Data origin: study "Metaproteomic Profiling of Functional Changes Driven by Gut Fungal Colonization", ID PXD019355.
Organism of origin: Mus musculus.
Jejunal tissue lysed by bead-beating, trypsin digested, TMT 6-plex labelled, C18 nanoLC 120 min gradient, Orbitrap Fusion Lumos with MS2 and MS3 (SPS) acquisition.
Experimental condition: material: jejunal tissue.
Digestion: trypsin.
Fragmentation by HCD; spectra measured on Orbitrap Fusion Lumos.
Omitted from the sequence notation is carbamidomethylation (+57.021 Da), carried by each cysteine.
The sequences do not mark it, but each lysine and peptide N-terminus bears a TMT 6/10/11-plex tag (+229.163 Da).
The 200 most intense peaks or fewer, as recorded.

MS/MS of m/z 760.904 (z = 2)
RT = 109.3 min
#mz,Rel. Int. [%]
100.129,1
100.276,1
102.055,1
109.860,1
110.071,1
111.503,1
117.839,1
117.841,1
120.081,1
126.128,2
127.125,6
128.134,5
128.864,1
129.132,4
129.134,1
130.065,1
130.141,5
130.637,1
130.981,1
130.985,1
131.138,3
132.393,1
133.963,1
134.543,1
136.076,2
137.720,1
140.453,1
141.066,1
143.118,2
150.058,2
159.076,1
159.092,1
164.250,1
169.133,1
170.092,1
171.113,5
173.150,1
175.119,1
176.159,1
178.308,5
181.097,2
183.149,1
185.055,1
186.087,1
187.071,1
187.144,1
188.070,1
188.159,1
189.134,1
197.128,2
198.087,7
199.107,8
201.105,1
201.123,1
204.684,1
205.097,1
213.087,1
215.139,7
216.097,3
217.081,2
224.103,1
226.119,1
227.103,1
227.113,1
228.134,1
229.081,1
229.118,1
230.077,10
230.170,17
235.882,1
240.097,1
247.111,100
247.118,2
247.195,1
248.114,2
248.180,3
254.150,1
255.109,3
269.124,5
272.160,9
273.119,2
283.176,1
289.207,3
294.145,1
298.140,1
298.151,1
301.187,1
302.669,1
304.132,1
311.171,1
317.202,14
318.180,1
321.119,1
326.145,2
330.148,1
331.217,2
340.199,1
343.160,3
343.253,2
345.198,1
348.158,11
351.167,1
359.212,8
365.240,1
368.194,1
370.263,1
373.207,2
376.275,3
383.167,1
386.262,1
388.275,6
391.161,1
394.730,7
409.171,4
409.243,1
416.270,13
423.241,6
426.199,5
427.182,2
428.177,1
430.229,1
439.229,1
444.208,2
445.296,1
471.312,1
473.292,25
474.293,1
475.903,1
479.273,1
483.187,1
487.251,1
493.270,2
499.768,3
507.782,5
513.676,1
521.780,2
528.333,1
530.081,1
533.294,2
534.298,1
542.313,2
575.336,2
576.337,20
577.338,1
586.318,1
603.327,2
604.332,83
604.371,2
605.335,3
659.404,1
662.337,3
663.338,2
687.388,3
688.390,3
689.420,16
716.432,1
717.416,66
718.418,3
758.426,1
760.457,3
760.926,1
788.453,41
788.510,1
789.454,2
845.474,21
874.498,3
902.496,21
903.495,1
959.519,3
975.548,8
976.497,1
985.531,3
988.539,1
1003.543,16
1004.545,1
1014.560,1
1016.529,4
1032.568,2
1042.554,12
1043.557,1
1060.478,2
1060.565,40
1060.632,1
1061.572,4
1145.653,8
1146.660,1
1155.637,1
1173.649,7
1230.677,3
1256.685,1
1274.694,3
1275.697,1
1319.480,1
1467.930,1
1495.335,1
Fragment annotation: 150.058 is y1 +M, 247.111 is y2 +P, 348.158 is y3 +T, 317.202 is b1 +S, 416.270 is b2 +V, 473.292 is b3 +G, 604.332 is b4 +M, 717.416 is b5 +I, 788.453 is b6 +A, 845.474 is b7 +G, 902.496 is b8 +G, 1003.543 is b9 +T, 1060.565 is b10 +G, 1173.649 is b11 +I, 1274.694 is b12 +T, 330.148 is y3-H2O, 586.318 is b4-H2O, 985.531 is b9-H2O, 1042.554 is b10-H2O, 1155.637 is b11-H2O, 1256.685 is b12-H2O, 289.207 is a1, 388.275 is a2, 445.296 is a3, 576.337 is a4, 689.420 is a5, 760.457 is a6, 874.498 is a8, 975.548 is a9, 1032.568 is a10, 1145.653 is a11, 141.066 is int(GT-H2O), 143.118 is int(GI-CO), 159.076 is int(GT), 171.113 is int(GI), 181.097 is int(TP-H2O), 186.087 is int(AGG), 187.144 is int(IT-CO), 197.128 is int(IT-H2O), 198.087 is int(GGT-H2O), 199.107 is int(TP), 215.139 is int(IT), 216.097 is int(GGT), 254.150 is int(TGI-H2O), 272.160 is int(TGI), 273.119 is int(GGTG), 373.207 is int(TGIT), 230.170 is whole tag, 126.128 is reporter ion, 127.125 is reporter ion, 128.134 is reporter ion, 129.132 is reporter ion, 129.134 is reporter ion, 130.141 is reporter ion, 131.138 is reporter ion, 248.114 is y2 isotope, 474.293 is b3 isotope, 577.338 is a4 isotope, 605.335 is b4 isotope, 718.418 is b5 isotope, 789.454 is b6 isotope, 903.495 is b8 isotope, 1004.545 is b9 isotope, 1043.557 is b10-H2O isotope, 1061.572 is b10 isotope, 1146.660 is a11 isotope, 1275.697 is b12 isotope
Suggested sequence: SVGMIAGGTGITPM [high]
PTMs: only the fixed ones; Calculated monoisotopic mass: 1519.7941 Da; Bond coverage: 13 of 13; From protein: NADH-cytochrome b5 reductase 3 (Cyb5r3, Q9DCN2); Species: Mus musculus; Observed mass: 1519.793 Da; Order not fixed by the main ion series: none